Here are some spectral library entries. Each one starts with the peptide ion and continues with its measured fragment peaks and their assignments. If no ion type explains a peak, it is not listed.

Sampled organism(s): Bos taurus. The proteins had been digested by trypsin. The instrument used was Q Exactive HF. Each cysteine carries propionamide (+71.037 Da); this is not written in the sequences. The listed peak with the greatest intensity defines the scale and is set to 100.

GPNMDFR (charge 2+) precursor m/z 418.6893
70.066,100 "Imm-P"
87.055,25 "Imm-N"
120.081,24 "Imm-F"
127.086,82 "a2"
155.081,25 "b2"
158.092,21 "y1-NH3"
175.118,100 "y1"
322.189,64 "y2"
437.215,23 "y3"
568.252,14 "y4"
682.295,21 "y5"
Chance of being right: 0.99

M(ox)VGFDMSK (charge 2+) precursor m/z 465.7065
72.081,52 "Imm-V"
84.081,30 "Imm-K-NH3"
88.040,15 "Imm-D"
104.053,10 "Imm-M"
120.081,19 "Imm-F"
129.103,50 "y1-H2O"
130.086,20 "y1-NH3"
147.112,44 "y1"
183.114,13 "b2-CH4SO"
219.116,100 "a2"
234.144,23 "y2"
247.111,15 "b2"
320.124,19 "internal-GFD"
365.184,25 "y3"
433.704,22 "p-CH4SO(2+)"
480.210,12 "y4"
684.300,48 "y6"
783.366,9 "y7"
Chance of being right: 0.99

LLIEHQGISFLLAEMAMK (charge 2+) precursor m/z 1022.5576
147.113,62 "y1"
199.180,60 "a2"
201.123,50 "internal-IS"
227.175,94 "b2"
267.107,37 "internal-EH"
278.153,76 "y2"
349.188,41 "y3"
480.234,57 "y4"
578.364,49 "a5"
606.358,39 "b5"
609.276,69 "y5"
680.308,60 "y6"
734.418,90 "b6"
782.941,41 "b14(2+)"
788.405,76 "y14(2+)"
791.428,47 "b7"
793.397,46 "y7"
904.518,64 "b8"
906.466,41 "y8"
909.481,50 "y16(2+)"
1014.031,45 "p-NH3(2+)"
1140.568,46 "y10"
1251.715,54 "b11"
1310.686,100 "y12"
1438.726,82 "y13"
Chance of being right: 0.90